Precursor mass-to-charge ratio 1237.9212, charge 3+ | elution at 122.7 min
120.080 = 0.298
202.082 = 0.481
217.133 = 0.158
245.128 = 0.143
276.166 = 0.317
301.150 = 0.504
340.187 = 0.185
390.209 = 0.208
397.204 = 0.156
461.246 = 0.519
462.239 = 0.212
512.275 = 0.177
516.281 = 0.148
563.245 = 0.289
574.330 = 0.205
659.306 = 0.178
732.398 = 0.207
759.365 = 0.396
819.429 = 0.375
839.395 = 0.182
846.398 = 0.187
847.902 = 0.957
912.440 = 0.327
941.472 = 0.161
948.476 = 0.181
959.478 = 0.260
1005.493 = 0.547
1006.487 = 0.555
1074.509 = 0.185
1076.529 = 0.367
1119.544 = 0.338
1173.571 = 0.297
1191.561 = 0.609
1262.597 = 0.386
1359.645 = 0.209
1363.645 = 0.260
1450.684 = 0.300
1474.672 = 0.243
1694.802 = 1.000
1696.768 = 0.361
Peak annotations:
y2: 276.166
y3: 390.209
y4: 461.246
y5: 574.330
y7: 732.398
y8: 819.429
y9: 948.476
y10: 1005.493
y11: 1076.529
y12: 1191.561
y13: 1262.597
y14: 1363.645
y15: 1450.684
y17: 1694.802
y17^2: 847.902
y22^2: 1119.544
b2: 202.082
b3: 301.150
b5: 563.245
b7: 759.365
b8: 846.398
b9: 959.478
b10: 1074.509
b11: 1173.571
b12: 1359.645
b13: 1474.672
y17-NH3^2: 839.395
b9-H2O: 941.472
int(FP-CO): 217.133
int(FP): 245.128
int(PLE): 340.187
imm F: 120.080
y10 isotope: 1006.487
Call: SNVFDPVSLDVWDPLEGFPFSTAN(+0.98)AGESSAIANTR, probability 99%
Modified residues: deamidation on N24 | Elemental formula: C165H243N41O57 | Error: +1.1 ppm | Bond coverage: 24 of 34 | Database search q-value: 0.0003 | Measured neutral mass: 3710.742 Da | Residues whose order the peaks leave open: S1-N2, F4-D5, P6-V7, P14-F18, P19-F20, S29-A30, T34-R35

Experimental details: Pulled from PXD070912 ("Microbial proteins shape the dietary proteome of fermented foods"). Metaproteomic survey of 17 fermented foods, each analysed in triplicate, to measure how much microbial protein contributes to the food proteome. This subset holds three tempeh runs. Sample conditions: material: tempeh; extract: SDS lysate, S-Trap tryptic peptides. Digestion enzyme: trypsin. The instrument in this experiment was Orbitrap Exploris 480; ions were fragmented by HCD.